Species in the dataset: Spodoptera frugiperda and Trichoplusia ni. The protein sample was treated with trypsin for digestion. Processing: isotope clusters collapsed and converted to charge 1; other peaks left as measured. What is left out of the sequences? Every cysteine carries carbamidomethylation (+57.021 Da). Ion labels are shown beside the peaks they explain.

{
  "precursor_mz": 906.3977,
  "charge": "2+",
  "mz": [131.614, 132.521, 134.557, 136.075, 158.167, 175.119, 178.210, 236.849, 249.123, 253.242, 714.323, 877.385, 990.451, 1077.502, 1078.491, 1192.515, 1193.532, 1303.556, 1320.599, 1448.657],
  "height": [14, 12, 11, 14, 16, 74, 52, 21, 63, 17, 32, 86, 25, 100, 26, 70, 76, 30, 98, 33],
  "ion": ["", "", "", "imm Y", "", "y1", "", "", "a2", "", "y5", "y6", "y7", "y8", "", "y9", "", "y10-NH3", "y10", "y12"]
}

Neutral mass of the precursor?
The calculation (m/z − 1.00728) × 2 returns 1810.781 Da.

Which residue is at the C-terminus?
R, arginine.

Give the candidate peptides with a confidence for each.
EFSGAQDSLYNYFDR (0.99)

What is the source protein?
Anaphase-promoting complex subunit 5 (LOC113500973, A0A7E5WC45, Trichoplusia ni), residues 285 to 299; it is shared, with other genes numbering 2.

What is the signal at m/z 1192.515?
That peak, m/z 1192.515, is y9: the last 9 residues (DSLYNYFDR), charge 1+.